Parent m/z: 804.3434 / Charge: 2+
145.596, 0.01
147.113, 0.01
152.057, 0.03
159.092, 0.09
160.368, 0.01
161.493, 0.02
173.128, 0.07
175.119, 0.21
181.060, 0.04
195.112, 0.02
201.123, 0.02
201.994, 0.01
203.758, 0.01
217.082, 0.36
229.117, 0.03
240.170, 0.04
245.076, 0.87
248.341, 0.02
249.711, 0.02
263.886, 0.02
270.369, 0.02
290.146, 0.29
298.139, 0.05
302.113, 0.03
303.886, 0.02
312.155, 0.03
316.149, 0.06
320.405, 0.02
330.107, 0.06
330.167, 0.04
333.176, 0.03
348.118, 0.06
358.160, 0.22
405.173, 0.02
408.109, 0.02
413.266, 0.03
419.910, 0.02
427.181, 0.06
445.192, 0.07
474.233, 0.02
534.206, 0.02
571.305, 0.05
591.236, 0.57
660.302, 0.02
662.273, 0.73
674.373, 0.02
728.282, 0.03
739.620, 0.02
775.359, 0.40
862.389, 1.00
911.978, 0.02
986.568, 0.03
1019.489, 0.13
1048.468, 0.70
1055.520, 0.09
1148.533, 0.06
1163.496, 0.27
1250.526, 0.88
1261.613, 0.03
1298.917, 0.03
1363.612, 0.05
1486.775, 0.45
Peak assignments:
  159.092 imm W
  173.128 LS-CO internal
  175.119 y1
  201.123 LS internal
  217.082 a2
  245.076 b2
  290.146 y2
  298.139 LSD-H2O internal
  302.113 DW internal
  316.149 LSD internal
  330.167 a3
  358.160 b3
  405.173 y3
  427.181 b4-H2O
  445.192 b4
  591.236 y5
  662.273 y6
  728.282 b6-H2O
  775.359 y7
  862.389 y8
  1048.468 y9
  1163.496 y10
  1250.526 y11
  1363.612 y12
Leading candidate: DELSDWSLAGEDDR
Posterior probability: 99%
PTMs: none | Calculated mass: 1606.6747 Da | Cleavages seen: 11 of 13 | Taxon: Mus musculus

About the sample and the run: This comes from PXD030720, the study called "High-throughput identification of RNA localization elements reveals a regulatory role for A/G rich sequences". Sampled organism(s): Mus musculus. The sample: material: RNA pull-down eluate from differentiated neuronal cell lysate; extract: desthiobiotinylated RNA affinity purification. Cleavage enzyme: trypsin. The mass spectrometer used for acquisition was Q Exactive HF. Peaks come from MaxQuant's processed lists, in which most multiply charged fragments are given as 1+.